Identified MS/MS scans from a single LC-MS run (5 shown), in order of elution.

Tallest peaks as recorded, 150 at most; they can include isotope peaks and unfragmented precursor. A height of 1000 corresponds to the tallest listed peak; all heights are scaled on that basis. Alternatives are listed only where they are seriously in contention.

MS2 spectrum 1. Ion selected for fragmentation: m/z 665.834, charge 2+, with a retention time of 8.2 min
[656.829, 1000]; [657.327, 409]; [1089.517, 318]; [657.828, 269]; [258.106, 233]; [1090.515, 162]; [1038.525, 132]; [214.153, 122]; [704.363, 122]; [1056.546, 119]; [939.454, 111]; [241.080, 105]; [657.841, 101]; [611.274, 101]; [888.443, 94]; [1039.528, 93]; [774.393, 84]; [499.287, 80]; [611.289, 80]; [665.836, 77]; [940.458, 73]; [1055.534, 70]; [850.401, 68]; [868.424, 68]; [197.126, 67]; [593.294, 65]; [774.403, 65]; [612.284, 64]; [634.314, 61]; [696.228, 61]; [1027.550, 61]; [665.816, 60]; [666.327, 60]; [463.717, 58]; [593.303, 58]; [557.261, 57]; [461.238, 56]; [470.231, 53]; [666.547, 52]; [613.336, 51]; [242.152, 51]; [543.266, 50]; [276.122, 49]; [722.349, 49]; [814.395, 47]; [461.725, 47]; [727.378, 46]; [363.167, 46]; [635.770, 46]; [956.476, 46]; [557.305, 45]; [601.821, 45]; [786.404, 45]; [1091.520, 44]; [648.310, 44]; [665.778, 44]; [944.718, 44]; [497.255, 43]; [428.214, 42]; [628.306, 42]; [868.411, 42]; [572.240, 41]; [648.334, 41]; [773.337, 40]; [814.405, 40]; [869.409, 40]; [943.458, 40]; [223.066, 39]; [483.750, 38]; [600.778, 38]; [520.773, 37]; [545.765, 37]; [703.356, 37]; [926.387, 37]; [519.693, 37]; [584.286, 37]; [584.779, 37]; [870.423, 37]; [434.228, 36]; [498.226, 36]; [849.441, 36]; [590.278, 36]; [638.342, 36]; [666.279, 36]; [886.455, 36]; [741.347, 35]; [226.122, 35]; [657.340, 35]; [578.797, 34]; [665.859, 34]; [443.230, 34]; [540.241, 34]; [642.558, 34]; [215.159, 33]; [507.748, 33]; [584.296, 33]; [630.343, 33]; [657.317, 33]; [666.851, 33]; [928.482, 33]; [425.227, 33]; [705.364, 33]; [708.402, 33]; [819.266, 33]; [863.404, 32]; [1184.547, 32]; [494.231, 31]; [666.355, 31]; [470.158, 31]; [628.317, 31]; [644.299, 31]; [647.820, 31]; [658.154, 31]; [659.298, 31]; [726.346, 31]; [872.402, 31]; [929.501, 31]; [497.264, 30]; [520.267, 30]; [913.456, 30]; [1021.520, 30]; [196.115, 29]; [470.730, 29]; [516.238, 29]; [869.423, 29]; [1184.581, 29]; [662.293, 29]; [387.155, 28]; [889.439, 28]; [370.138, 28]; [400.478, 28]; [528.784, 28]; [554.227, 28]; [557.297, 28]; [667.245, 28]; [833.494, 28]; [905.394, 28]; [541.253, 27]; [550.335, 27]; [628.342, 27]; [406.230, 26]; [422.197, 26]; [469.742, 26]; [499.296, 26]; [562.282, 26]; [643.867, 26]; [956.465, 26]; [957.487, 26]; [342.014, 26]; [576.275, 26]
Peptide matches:
1) QLSNNAKEAVEQ (prob. 99%)
PTMs: none
Chemical formula: C54H91N17O22
Share of listed intensity explained: 49%
Order taken from the database: Q1-L2, S3-N4, K7-A9
Marked peaks: 214.153: a2+, 242.152: b2+, 258.106: y2-H2O+, 276.122: y2+, 428.214: y4-H2O+, 434.228: b8-H2O++, 443.230: b4+, 469.742: b9-H2O++, 470.231: b9-NH3++, 470.730: b9-NH3++ 13C, 540.241: b5-NH3+, 557.261: b5+, 584.286: b11-NH3++, 593.294: y11-NH3++, 611.274: b6-NH3+, 628.306: b6+, 656.829: precursor-H2O++, 657.317: precursor-NH3++, 657.327: precursor-H2O++ 13C, 657.828: precursor-H2O++ 13C2, 665.836: precursor++, 703.356: y6+, 774.403: y7+, 868.411: b8-NH3+, 869.409: b8-NH3+ 13C, 870.423: y8-H2O+, 888.443: y8+, 889.439: y8+ 13C, 928.482: a9+, 939.454: b9-NH3+, 940.458: b9-NH3+ 13C, 956.476: b9+, 957.487: b9+ 13C, 1027.550: a10+, 1038.525: b10-NH3+, 1039.528: b10-NH3+ 13C, 1055.534: b10+, 1089.517: y10+, 1090.515: y10+ 13C, 1091.520: y10+ 13C2, 1184.581: b11+

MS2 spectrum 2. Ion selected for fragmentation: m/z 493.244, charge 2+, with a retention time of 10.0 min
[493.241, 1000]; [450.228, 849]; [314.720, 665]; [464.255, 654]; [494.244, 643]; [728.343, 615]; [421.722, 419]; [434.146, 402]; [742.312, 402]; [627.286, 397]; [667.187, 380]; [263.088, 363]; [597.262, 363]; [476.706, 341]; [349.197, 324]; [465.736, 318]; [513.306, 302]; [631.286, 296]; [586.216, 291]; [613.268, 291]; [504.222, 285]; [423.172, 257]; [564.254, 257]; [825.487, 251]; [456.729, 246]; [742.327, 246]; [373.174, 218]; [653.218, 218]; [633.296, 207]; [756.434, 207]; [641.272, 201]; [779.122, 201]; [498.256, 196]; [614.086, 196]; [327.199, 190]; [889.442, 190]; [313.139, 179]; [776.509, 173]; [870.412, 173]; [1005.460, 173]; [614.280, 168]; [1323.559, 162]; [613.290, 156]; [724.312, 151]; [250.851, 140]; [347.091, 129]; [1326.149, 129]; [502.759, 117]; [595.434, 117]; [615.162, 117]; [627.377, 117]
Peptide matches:
1) SGLDMHTKP (prob. 99%)
PTMs: none
Chemical formula: C41H68N12O14S
Share of listed intensity explained: 26%
Order taken from the database: S1-L3
Marked peaks: 327.199: y3-H2O+, 373.174: b4+, 464.255: y4-H2O+, 493.241: precursor++, 504.222: b5+, 641.272: b6+, 724.312: b7-H2O+, 728.343: y6+, 742.312: b7+, 870.412: b8+

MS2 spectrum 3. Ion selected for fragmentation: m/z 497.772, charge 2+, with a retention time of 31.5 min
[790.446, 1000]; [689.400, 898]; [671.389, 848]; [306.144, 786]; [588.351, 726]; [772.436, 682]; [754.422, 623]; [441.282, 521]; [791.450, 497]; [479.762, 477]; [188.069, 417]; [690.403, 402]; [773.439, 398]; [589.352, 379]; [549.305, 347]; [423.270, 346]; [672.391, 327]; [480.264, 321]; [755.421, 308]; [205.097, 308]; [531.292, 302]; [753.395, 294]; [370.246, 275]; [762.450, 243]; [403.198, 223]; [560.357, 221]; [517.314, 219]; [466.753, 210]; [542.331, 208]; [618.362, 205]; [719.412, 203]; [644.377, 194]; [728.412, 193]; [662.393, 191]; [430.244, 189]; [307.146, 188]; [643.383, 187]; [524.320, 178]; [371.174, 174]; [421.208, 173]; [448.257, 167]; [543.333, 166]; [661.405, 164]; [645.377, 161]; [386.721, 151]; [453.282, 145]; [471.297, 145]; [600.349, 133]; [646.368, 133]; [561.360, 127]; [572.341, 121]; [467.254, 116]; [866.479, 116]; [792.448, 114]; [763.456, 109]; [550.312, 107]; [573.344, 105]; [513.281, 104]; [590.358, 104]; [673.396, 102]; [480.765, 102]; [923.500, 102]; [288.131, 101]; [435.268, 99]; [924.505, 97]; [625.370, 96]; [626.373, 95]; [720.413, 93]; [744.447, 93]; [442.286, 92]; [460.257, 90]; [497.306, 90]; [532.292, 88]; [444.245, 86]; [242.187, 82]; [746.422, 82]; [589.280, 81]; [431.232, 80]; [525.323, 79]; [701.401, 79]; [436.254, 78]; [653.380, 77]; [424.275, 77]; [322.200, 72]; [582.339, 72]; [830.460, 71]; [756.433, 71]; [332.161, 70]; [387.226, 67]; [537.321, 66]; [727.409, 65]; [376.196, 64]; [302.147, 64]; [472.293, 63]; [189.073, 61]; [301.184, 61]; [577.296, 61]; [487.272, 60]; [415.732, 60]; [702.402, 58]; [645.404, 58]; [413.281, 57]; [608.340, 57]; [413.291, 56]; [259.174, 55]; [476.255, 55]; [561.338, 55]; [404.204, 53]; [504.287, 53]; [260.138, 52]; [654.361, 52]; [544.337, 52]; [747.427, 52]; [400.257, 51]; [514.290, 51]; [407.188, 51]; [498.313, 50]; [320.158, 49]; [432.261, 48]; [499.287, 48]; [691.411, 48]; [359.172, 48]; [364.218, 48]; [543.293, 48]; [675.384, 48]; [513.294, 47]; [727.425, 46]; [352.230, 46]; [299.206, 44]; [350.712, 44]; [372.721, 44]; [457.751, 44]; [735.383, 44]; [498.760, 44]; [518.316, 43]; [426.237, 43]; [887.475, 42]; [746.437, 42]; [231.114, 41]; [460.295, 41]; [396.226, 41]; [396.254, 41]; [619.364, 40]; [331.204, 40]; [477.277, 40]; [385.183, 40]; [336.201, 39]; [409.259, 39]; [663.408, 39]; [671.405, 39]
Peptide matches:
1) AGLKAFTTW (prob. 99%)
PTMs: none
Chemical formula: C48H71N11O12
Share of listed intensity explained: 50%
Order taken from the database: none
Marked peaks: 205.097: y1+, 242.187: int LK, 288.131: y2-H2O+, 299.206: int GLK, 306.144: y2+, 307.146: y2+ 13C, 336.201: b7-H2O++, 352.230: b4-H2O+, 370.246: b4+, 386.721: b8-H2O++, 387.226: b8-H2O++ 13C, 407.188: y3+, 421.208: int AFTT, 423.270: b5-H2O+, 424.275: b5-H2O+ 13C, 441.282: b5+, 442.286: b5+ 13C, 448.257: int KAFT, 460.295: int LKAF, 560.357: a6+, 561.360: a6+ 13C, 588.351: b6+, 589.352: b6+ 13C, 590.358: b6+ 13C2, 661.405: a7+, 671.389: b7-H2O+, 672.391: b7-H2O+ 13C, 673.396: b7-H2O+ 13C2, 689.400: b7+, 690.403: b7+ 13C, 691.411: b7+ 13C2, 735.383: y6-H2O+, 753.395: y6+, 762.450: a8+, 763.456: a8+ 13C, 772.436: b8-H2O+, 773.439: b8-H2O+ 13C, 790.446: b8+, 791.450: b8+ 13C, 792.448: b8+ 13C2, 866.479: y7+, 923.500: y8+, 924.505: y8+ 13C

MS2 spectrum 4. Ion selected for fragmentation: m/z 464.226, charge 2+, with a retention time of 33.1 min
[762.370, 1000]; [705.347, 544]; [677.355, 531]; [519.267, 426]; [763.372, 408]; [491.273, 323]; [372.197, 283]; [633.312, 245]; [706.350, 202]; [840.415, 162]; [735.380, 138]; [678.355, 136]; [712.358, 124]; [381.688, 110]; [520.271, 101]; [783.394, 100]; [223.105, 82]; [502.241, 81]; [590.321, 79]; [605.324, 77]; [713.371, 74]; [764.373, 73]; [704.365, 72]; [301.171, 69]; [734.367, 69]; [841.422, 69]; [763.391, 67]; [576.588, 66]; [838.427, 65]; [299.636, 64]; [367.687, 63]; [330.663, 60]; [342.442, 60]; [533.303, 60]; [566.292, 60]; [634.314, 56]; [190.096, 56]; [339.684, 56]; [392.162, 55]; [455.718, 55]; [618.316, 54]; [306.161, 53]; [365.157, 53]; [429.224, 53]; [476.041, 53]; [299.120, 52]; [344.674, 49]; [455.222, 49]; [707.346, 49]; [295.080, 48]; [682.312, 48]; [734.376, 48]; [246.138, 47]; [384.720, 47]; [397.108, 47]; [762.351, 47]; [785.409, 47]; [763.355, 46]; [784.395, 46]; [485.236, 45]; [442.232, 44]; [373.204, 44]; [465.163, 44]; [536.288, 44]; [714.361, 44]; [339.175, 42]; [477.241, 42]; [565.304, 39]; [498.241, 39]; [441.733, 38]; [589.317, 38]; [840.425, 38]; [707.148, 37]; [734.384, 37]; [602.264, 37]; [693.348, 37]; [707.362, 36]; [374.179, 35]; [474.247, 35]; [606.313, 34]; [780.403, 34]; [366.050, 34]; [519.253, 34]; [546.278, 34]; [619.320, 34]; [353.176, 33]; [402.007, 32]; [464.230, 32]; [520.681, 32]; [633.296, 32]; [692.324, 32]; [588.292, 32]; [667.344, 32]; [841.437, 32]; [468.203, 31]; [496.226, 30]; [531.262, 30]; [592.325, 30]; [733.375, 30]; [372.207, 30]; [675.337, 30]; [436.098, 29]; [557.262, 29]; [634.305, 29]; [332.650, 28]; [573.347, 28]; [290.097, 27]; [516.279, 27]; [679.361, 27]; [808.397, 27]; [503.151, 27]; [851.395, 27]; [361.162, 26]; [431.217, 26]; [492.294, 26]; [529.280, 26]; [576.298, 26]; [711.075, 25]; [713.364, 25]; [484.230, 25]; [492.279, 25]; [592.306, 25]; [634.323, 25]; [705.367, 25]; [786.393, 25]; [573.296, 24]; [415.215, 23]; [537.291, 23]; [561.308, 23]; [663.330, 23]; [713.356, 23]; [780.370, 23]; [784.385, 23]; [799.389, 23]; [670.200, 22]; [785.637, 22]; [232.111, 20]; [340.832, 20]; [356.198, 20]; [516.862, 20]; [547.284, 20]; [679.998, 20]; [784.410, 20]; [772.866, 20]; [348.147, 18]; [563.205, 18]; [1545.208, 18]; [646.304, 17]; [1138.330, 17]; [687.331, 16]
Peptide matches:
1) SGARFWGF (prob. 99%)
PTMs: none
Chemical formula: C45H58N12O10
Share of listed intensity explained: 52%
Order taken from the database: none
Marked peaks: 223.105: y2+, 353.176: b6++, 372.197: b4+, 373.204: b4+ 13C, 381.688: b7++, 455.222: precursor-H2O++, 455.718: precursor-NH3++, 464.230: precursor++, 491.273: a5+, 492.279: a5+ 13C, 502.241: b5-NH3+, 519.267: b5+, 520.271: b5+ 13C, 677.355: a6+, 678.355: a6+ 13C, 679.361: a6+ 13C2, 687.331: b6-H2O+, 705.347: b6+, 706.350: b6+ 13C, 712.358: y5+, 713.356: y5+ 13C, 713.364: y5+ 13C, 734.376: a7+, 762.370: b7+, 763.372: b7+ 13C, 764.373: b7+ 13C2, 783.394: y6+, 784.395: y6+ 13C, 840.415: y7+, 841.422: y7+ 13C

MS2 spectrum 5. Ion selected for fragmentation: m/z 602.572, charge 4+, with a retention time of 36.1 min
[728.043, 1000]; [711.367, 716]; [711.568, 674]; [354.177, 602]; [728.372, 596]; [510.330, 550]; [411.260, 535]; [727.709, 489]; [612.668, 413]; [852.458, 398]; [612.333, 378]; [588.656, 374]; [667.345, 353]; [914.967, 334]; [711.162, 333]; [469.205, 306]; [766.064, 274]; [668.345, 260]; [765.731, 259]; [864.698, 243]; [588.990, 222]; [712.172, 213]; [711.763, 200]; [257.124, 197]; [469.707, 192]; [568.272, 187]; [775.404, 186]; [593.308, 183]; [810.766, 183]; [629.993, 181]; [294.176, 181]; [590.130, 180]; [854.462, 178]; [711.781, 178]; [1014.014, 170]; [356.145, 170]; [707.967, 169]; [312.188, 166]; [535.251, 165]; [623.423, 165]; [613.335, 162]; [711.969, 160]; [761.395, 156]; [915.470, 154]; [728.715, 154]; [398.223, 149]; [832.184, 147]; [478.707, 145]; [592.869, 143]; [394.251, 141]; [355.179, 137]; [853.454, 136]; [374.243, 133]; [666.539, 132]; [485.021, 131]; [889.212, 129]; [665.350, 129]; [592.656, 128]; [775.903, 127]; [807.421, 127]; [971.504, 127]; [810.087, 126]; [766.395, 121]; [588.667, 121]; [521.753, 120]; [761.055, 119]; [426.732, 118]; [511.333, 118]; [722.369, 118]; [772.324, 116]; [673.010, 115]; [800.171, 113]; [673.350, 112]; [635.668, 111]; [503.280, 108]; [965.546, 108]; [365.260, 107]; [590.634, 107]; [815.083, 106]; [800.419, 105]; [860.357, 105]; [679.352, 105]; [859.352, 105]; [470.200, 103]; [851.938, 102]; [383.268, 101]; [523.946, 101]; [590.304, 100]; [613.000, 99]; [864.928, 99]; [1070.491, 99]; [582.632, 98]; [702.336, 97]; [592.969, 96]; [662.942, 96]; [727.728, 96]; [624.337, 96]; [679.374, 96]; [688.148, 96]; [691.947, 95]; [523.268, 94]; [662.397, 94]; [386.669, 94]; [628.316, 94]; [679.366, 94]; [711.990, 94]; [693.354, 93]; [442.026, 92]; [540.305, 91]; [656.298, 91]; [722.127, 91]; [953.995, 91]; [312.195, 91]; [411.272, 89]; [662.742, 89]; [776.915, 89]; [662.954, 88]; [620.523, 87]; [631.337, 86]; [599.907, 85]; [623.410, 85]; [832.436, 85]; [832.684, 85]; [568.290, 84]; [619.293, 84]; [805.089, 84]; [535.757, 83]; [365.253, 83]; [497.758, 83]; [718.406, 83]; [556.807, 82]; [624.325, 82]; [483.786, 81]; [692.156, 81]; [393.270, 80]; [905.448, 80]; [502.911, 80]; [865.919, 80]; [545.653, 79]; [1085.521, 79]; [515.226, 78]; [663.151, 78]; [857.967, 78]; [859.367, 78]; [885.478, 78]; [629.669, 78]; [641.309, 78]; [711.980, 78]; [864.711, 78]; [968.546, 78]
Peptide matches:
1) IIFEEHTQSPIFLGKVVDPTH (prob. 99%)
PTMs: none
Chemical formula: C112H171N27O32
Share of listed intensity explained: 24%
Order taken from the database: H6-S9, P10-I11, T20-H21
Marked peaks: 257.124: y2+, 354.177: y3+, 355.179: y3+ 13C, 374.243: b3+, 398.223: y7++, 426.732: y8++, 469.205: y4+, 503.280: b4+, 556.807: y10++, 568.272: y5+, 592.656: y16+++, 635.668: y17+++, 667.345: y6+, 668.345: y6+ 13C, 727.709: y19+++, 728.043: y19+++ 13C, 728.372: y19+++ 13C2, 852.458: y8+, 853.454: y8+ 13C, 965.546: y9+, 1085.521: b9+

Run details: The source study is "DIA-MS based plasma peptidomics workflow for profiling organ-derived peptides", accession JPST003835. Species: Mus musculus. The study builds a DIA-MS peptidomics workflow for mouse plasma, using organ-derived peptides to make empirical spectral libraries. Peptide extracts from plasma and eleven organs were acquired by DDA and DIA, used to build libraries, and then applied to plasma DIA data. The sample: material: plasma; extract: endogenous peptide extract. The samples were not digested with a protease. Spectra from timsTOF HT.